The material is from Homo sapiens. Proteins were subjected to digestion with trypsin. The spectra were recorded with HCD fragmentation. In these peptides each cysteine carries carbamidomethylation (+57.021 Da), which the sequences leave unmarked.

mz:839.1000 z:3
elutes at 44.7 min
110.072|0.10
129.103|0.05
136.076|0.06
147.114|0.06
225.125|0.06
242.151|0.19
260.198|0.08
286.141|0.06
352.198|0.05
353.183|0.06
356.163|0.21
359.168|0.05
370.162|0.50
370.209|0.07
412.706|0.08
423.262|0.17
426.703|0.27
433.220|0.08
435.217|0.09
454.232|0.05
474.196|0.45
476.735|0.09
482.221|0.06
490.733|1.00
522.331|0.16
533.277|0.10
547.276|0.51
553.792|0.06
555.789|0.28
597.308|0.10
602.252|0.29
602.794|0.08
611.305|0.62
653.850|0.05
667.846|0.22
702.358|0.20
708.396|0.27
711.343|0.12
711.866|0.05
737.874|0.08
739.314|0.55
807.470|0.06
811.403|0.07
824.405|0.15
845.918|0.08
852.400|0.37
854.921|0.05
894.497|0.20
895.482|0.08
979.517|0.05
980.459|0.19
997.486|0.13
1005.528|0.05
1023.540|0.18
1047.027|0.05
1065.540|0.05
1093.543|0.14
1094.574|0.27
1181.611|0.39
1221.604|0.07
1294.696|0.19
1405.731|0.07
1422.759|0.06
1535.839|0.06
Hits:
* DRSDQHIQLQLSAESVGEVYIK: 0.99
Calculated mass: 2514.2714 Da
Error: +2.7 ppm
Explained intensity: 84%
Bonds covered: 18 of 21
Protein's organism: Homo sapiens
Neutral mass: 2514.278 Da
Order not shown by the fragments: D1-S3, G17-E18
Fragment assignments:
110.072|0.10 immonium H
129.103|0.05 y1-H2O
136.076|0.06 immonium Y
147.114|0.06 y1
225.125|0.06 ?
242.151|0.19 int IQ
260.198|0.08 y2
286.141|0.06 int VGE
352.198|0.05 ?
353.183|0.06 ?
356.163|0.21 ?
359.168|0.05 b3
370.162|0.50 b6^2+
370.209|0.07 int QLQ
412.706|0.08 ?
423.262|0.17 y3
426.703|0.27 b7^2+
433.220|0.08 ?
435.217|0.09 ?
454.232|0.05 ?
474.196|0.45 b4
476.735|0.09 ?
482.221|0.06 b8-NH3^2+
490.733|1.00 b8^2+
522.331|0.16 y4
533.277|0.10 ?
547.276|0.51 b9^2+
553.792|0.06 ?
555.789|0.28 ?
597.308|0.10 ?
602.252|0.29 b5
602.794|0.08 b10-NH3^2+
611.305|0.62 b10^2+
653.850|0.05 ?
667.846|0.22 b11^2+
702.358|0.20 b12-H2O^2+
708.396|0.27 y6
711.343|0.12 ?
711.866|0.05 ?
737.874|0.08 b13-H2O^2+
739.314|0.55 b6
807.470|0.06 y7
811.403|0.07 b14^2+
824.405|0.15 a7
845.918|0.08 b15-H2O^2+
852.400|0.37 b7
854.921|0.05 b15^2+
894.497|0.20 y8
895.482|0.08 ?
979.517|0.05 ?
980.459|0.19 b8
997.486|0.13 b18^2+
1005.528|0.05 y9-H2O
1023.540|0.18 y9
1047.027|0.05 b19^2+
1065.540|0.05 ?
1093.543|0.14 b9
1094.574|0.27 y10
1181.611|0.39 y11
1221.604|0.07 b10
1294.696|0.19 y12
1405.731|0.07 y13-NH3
1422.759|0.06 y13
1535.839|0.06 y14